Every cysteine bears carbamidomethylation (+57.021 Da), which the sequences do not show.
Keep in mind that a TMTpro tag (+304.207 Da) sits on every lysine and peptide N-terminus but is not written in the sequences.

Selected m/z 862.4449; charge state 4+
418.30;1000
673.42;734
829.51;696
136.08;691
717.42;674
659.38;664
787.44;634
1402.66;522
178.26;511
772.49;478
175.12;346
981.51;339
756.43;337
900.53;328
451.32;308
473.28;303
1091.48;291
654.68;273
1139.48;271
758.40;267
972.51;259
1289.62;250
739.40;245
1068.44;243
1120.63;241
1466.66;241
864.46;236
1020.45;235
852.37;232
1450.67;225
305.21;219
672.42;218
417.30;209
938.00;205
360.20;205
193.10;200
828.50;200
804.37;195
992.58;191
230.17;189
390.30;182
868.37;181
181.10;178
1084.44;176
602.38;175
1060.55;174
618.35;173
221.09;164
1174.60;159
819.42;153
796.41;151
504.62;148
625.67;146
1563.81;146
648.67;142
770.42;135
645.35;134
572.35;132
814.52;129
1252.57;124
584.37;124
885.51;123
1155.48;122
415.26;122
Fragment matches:
175.12 → y1+
360.20 → y3+
473.28 → y4+
572.35 → y5+
659.38 → y6+
787.44 → y7+
900.53 → y8+
1060.55 → y9+
1174.60 → y10+
1289.62 → y11+
739.40 → b3+
756.43 → b7++
504.62 → b7+++
864.46 → b9++
938.00 → b10++
625.67 → b10+++
981.51 → b11++
654.68 → b11+++
758.40 → b14+++
796.41 → b15+++
770.42 → y7-NH3+
972.51 → b11-H2O++
136.08 → imm(Y)
305.21 → cleaved tag
First choice: RYDKPQDSEFSPVDNCLQSVLGQR, very strong
PTMs: only the fixed ones
Precursor mass error: -1.2 ppm
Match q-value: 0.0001
Protein: Striatin-interacting proteins 2 (Strip2, Q8C9H6)
Measured neutral mass: 3445.750 Da
Order not shown by the fragments: R1-D3, K4-D7, S8-E9, P12-V13, G22-Q23
Likely interfering peptide: IPSAVGYQPTLATDMGTM[Oxidation]QER/3 at m/z 862.77, with b3+ 602.38, b4+ 673.42, b5+ 772.49, b6+ 829.51, y7+ 868.37, b7+ 992.58, y9+ 1084.44, b8+ 1120.63, y10+ 1155.48, y13+ 1466.66

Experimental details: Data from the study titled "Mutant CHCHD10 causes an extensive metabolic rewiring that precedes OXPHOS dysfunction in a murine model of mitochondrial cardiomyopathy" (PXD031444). Organism of origin: Mus musculus. Sample details: material: heart. Protein digestion was performed with trypsin. The mass spectrometer used was Orbitrap Fusion Lumos, with HCD as the fragmentation method.